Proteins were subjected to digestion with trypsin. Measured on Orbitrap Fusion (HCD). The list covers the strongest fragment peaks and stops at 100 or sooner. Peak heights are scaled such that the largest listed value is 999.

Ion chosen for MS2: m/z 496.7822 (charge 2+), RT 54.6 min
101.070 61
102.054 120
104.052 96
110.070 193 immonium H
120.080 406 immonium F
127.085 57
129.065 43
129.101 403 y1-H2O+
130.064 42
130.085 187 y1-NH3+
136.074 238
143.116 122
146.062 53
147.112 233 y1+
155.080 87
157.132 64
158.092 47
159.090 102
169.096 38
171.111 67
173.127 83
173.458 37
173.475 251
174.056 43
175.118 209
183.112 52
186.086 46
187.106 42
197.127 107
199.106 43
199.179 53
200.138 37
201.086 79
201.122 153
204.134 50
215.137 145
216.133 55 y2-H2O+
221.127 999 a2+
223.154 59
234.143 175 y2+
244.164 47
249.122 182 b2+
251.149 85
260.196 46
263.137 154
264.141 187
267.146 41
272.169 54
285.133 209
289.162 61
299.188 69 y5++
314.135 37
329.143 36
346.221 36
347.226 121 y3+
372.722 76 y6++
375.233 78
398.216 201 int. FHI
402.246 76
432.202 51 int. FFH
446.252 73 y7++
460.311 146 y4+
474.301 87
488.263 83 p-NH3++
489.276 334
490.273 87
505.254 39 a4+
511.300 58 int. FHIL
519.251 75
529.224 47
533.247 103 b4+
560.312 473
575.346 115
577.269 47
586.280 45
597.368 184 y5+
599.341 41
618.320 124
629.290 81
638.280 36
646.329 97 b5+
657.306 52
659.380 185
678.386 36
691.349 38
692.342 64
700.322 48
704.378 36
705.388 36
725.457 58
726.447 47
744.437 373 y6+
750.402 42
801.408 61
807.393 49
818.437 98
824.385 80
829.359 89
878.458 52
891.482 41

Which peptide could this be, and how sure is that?
TFFHILSK (confidence 99%)

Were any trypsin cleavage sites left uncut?
No.

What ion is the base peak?
m/z 221.127 is a2+: the first 2 residues (TF), charge 1+, minus CO.

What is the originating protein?
Collagen alpha-6(VI) chain (H4Q32_017381, A0ABQ8LZM1), residues 2201 to 2208.

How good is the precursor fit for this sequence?
The calculated m/z is 496.7818, so the error is +0.7 ppm.